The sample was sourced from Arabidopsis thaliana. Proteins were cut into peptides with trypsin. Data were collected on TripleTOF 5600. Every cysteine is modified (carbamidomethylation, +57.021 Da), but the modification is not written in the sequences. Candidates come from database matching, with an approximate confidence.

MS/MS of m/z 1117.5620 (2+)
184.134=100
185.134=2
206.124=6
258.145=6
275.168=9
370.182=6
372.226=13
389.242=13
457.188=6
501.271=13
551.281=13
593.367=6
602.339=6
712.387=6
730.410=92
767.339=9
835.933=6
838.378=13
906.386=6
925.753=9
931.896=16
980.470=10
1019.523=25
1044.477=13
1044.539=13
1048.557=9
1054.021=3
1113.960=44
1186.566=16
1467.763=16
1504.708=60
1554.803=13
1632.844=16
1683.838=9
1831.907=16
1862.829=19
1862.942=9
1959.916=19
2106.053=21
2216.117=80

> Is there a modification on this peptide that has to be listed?
The answer is no.

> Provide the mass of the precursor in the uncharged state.
2233.109 Da, calculated as (m/z − 1.00728) × 2.

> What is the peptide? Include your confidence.
KKDETKPEETPIASEFEQK
P(correct): 0.99

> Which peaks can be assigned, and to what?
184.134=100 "?"
185.134=2 "?"
206.124=6 "?"
258.145=6 "y2-NH3"
275.168=9 "y2"
370.182=6 "?"
372.226=13 "b3"
389.242=13 "?"
457.188=6 "int. PEET"
501.271=13 "b4"
551.281=13 "y4"
593.367=6 "?"
602.339=6 "?"
712.387=6 "b6-H2O"
730.410=92 "b6"
767.339=9 "?"
835.933=6 "?"
838.378=13 "y7"
906.386=6 "?"
925.753=9 "?"
931.896=16 "?"
980.470=10 "b17 2+"
1019.523=25 "?"
1044.477=13 "?"
1044.539=13 "?"
1048.557=9 "?"
1054.021=3 "?"
1113.960=44 "?"
1186.566=16 "?"
1467.763=16 "b13"
1504.708=60 "y13"
1554.803=13 "b14"
1632.844=16 "y14"
1683.838=9 "b15"
1831.907=16 "?"
1862.829=19 "?"
1862.942=9 "?"
1959.916=19 "b17"
2106.053=21 "y18"
2216.117=80 "?"

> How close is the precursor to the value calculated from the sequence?
m/z calculated: 1117.5630. Resulting error: -0.9 ppm.

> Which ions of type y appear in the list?
y2, y4, y7, y13, y14 and y18.

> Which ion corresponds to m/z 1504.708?
m/z 1504.708 represents y13, namely the last 13 residues (PEETPIASEFEQK), charge 1+.

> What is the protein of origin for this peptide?
Dehydrin ERD14 (ERD14, P42763), residues 37 to 55.